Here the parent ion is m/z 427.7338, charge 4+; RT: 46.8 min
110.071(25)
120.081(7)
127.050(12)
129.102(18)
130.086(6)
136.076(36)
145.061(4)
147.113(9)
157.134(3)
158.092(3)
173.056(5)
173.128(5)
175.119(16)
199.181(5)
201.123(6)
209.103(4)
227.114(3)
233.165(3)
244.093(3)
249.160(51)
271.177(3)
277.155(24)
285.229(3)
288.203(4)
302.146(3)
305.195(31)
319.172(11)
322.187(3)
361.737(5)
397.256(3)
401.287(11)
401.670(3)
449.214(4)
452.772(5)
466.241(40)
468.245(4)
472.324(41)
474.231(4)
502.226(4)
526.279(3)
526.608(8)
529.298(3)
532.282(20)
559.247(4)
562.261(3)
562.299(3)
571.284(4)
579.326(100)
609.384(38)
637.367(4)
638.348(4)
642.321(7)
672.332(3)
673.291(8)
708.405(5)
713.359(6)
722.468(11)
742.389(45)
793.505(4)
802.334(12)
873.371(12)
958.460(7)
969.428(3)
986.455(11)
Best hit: LSREEGNEALHALLR
Chance of being right: 99%
Modified residues: none; Molecular formula: C72H122N24O24; Calculated mass: 1706.9064 Da; Bond coverage: 10 of 14; Protein: DUF234 domain-containing protein (SMUL_2915, A0AA86ANT5); Organism: Sulfurospirillum multivorans
Marked peaks: 175.119 is y1, 288.203 is y2, 401.287 is y3, 472.324 is y4, 609.384 is y5, 305.195 is y5++, 722.468 is y6, 361.737 is y6++, 793.505 is y7, 397.256 is y7++, 532.282 is y14+++, 201.123 is b2, 672.332 is b6, 986.455 is b9, 158.092 is y1-NH3, 271.177 is y2-NH3, 452.772 is y8-H2O++, 969.428 is b9-NH3, 173.128 is a2, 958.460 is a9, 322.187 is ALH internal, 502.226 is SREE internal, 110.071 is Imm-H
Probable co-eluting peptide: IYLFGSR, 2+, precursor 428.24. Ions: 277.155 is b2, 319.172 is y3, 466.241 is y4, 579.326 is y5, 742.389 is y6

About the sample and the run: The study covers Sulfurospirillum multivorans and Sulfurospirillum cavolei NBRC 109482. Proteolysis: trypsin. Run on Orbitrap Fusion, fragmented with HCD.